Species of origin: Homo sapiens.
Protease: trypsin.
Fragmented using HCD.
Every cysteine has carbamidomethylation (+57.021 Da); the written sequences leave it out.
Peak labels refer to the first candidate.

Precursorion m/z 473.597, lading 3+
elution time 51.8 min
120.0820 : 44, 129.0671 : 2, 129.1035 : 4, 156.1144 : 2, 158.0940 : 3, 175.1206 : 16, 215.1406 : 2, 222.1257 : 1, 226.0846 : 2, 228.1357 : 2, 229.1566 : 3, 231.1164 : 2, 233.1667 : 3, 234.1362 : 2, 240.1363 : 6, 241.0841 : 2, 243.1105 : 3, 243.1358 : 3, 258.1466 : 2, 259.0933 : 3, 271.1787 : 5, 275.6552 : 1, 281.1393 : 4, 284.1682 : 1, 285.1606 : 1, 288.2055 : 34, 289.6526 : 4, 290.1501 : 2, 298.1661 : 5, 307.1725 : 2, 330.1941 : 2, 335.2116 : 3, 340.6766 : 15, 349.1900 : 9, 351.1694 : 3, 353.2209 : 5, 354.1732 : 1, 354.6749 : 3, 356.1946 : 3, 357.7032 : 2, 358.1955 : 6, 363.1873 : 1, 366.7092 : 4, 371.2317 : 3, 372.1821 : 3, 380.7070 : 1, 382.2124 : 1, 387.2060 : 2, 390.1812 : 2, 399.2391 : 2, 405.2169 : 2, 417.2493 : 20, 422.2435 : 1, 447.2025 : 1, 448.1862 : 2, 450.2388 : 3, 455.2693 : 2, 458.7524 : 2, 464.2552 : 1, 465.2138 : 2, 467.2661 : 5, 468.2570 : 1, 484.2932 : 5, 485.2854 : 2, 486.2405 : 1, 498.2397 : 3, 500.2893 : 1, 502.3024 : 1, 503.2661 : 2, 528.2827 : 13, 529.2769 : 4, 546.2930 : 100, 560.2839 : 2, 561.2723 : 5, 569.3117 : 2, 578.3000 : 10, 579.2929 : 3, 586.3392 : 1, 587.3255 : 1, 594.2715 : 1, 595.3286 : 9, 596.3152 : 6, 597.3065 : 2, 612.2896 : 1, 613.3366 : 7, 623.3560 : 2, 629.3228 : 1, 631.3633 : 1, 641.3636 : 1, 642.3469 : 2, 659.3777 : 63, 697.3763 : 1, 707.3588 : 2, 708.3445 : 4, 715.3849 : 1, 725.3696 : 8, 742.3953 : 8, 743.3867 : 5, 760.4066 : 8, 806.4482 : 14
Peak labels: 175.12 y1 +R, 288.21 y2 +I, 417.25 y3 +E, 546.29 y4 +E, 659.38 y5 +I, 330.19 y5(2+), 806.45 y6 +F, 258.15 b2 +EK, 371.23 b3 +I, 613.34 b5 +NQ, 307.17 b5(2+), 760.41 b6 +F, 380.71 b6(2+), 158.09 y1-NH3, 271.18 y2-NH3, 399.24 y3-H2O, 528.28 y4-H2O, 641.36 y5-H2O, 642.35 y5-NH3, 458.75 y7-H2O(2+), 240.14 b2-H2O, 353.22 b3-H2O, 467.27 b4-H2O, 234.14 b4-H2O(2+), 595.33 b5-H2O, 596.32 b5-NH3, 298.17 b5-H2O(2+), 742.40 b6-H2O, 215.14 IE-CO internal, 228.14 IN internal, 241.08 EE-H2O internal, 243.11 NQ internal, 243.14 IE internal, 259.09 EE internal, 356.19 INQ internal, 372.18 IEE internal, 390.18 NQF internal, 484.29 KINQ internal, 503.27 INQF internal, 120.08 immonium F
Match: EKINQFIEEIR
Probability correct: 99%
Theoretical neutral mass: 1417.7565 Da
Explained intensity: 71%
Precursor neutral mass: 1417.769 Da